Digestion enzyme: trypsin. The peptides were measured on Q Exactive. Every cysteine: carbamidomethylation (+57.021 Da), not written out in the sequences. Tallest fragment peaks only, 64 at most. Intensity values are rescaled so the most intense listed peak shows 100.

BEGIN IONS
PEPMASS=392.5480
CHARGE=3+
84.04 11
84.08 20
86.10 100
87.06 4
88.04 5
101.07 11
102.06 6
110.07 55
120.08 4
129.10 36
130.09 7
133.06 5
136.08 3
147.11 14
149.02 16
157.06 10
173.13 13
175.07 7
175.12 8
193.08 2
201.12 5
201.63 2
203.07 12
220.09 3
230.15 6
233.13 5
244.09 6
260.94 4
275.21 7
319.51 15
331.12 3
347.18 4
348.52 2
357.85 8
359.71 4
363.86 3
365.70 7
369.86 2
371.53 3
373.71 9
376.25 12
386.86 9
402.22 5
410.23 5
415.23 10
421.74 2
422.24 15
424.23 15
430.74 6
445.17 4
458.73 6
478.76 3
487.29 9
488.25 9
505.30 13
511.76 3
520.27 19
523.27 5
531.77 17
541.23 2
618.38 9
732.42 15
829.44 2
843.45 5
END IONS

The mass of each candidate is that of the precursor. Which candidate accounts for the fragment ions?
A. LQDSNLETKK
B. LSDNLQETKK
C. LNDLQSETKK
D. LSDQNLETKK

D, that is, LSDQNLETKK.

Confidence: near certain, 99%
Explained peaks: 86.10 [imm. L/I]; 129.10 [y1-H2O]; 84.08 [imm. K-NH3]; 531.77 [y9^2]; 732.42 [y6]; 422.24 [y7-NH3^2]; 147.11 [y1]; 505.30 [y4]; 173.13 [a2]; 376.25 [y3]; 203.07 [int SD]; 101.07 [imm. Q]; 84.04 [imm. E-H2O]; 488.25 [y8^2]; 487.29 [y4-H2O]; 618.38 [y5]; 275.21 [y2]; 175.07 [int SD-CO]; 130.09 [y1-NH3]; 244.09 [int DQ]; 230.15 [int TK]; 102.06 [imm. E]; 430.74 [y7^2]; 201.12 [b2]; 523.27 [y9-NH3^2]; 843.45 [y7-NH3]; 88.04 [imm. D]; 87.06 [imm. N]; 445.17 [int SDQN]; 331.12 [int SDQ]; 541.23 [b5-NH3]; 421.74 [y7-H2O^2]